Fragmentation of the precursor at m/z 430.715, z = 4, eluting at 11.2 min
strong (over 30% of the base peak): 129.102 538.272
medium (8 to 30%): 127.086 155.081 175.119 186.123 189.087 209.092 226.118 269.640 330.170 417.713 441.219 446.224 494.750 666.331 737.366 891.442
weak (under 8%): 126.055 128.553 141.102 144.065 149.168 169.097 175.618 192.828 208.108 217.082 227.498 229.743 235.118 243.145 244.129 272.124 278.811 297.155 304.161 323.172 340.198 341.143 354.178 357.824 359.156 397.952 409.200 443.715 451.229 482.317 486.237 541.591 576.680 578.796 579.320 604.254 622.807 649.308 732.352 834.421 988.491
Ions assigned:
175.119,y1
304.161,y2
441.219,y3
538.272,y4
269.640,y4++
666.331,y5
737.366,y6
834.421,y7
417.713,y7++
278.811,y7+++
891.442,y8
446.224,y8++
988.491,y9
494.750,y9++
330.170,y9+++
244.129,b2
359.156,b3
604.254,b6
732.352,b7
443.715,b9++
649.308,y5-NH3
409.200,y7-NH3++
486.237,y9-NH3++
578.796,y11-NH3++
226.118,b2-H2O
341.143,b3-H2O
127.086,int(PG-CO)
141.102,int(PA-CO)
155.081,int(PG)
169.097,int(PA)
186.123,int(GK)
189.087,int(TS)
217.082,int(DT)
235.118,int(PH)
297.155,int(PAQ)
323.172,int(PGPA)
340.198,int(GKPG)
354.178,int(GPAQ)
451.229,int(PGPAQ)
Candidate: DKDTSGKPGPAQPHER
Confidence: 99%
Molecular formula: C71H114N24O26
Intensity explained: 69%
Observed mass: 1718.831 Da

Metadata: Species sampled: Marchantia polymorpha. Proteins were cut into peptides with trypsin. Which instrument and fragmentation? Orbitrap Exploris 480 and HCD.